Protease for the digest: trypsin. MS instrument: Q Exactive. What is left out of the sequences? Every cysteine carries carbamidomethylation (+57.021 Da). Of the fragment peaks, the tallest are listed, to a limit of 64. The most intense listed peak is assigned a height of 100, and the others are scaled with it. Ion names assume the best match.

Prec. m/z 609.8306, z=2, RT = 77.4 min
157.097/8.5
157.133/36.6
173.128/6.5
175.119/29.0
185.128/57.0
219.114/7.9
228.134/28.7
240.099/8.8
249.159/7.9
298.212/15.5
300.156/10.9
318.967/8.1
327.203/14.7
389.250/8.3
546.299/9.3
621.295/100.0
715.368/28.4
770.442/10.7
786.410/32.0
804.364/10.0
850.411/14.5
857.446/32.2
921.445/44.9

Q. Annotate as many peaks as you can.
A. 157.133 -> a2 | 175.119 -> y1 | 185.128 -> b2 | 298.212 -> b3 | 327.203 -> AIAA internal | 389.250 -> y3 | 715.368 -> y6-64 | 786.410 -> y7-64 | 850.411 -> y7 | 857.446 -> y8-64 | 921.445 -> y8

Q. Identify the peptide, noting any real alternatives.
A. LAIAAQM(ox)DTLR
Conf.: almost certain, 99%

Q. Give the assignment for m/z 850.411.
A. That peak, m/z 850.411, is y7: the last 7 residues (AQMDTLR), charge 1+.

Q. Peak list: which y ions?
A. y1, y3, y7 and y8.